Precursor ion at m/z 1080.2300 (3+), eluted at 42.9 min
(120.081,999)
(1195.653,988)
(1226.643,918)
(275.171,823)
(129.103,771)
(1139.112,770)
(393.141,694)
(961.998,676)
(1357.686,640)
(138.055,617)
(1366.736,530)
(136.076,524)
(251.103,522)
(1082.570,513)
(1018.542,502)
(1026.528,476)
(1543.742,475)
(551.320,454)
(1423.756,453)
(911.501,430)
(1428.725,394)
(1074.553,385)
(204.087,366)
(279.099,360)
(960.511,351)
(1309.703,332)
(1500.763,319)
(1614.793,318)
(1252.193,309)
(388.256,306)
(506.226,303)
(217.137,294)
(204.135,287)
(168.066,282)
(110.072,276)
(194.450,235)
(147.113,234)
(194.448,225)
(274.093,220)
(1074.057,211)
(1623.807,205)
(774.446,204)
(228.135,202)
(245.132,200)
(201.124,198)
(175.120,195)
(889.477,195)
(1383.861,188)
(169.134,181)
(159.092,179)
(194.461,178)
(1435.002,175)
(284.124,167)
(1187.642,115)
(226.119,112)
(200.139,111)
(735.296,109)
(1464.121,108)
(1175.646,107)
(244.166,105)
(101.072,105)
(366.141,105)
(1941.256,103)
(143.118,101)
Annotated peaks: imm. F = 120.081, y23^2 = 1195.653, y22^2 = 1139.112, b3 = 393.141, y19^2 = 961.998, y26^2 = 1366.736, imm. Y = 136.076, a2 = 251.103, y21^2 = 1082.570, y20^2 = 1018.542, y14 = 1423.756, b9 = 1074.553, b2 = 279.099, y10 = 960.511, y25^2 = 1309.703, y24^2 = 1252.193, b4 = 506.226, y21-NH3^2 = 1074.057, y8 = 774.446, internal-NL = 228.135, internal-LS = 201.124, y1 = 175.120, y9 = 889.477, internal-KA = 200.139, b6 = 735.296, y12 = 1175.646, imm. Q = 101.072
Likeliest peptide: DYNLNDILLQLGIEEAFTSKADLSGITGAR as its M+1 isotope (highly likely)
Modified residues: none
Intensity explained: 48%
Backbone bonds with an ion: 16 of 29
Organism: Homo sapiens
Measured neutral mass: 3237.668 Da (M+1 peak)
Stretches of unproven order: D1-Y2, G12-A16, F17-T18, S19-K20, L23-A29

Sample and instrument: Sampled organism(s): Homo sapiens. The sample: material: blood plasma; clinical group: obesity; extract: undepleted plasma digest. Protease for the digest: trypsin. For these spectra the fragmentation method was HCD.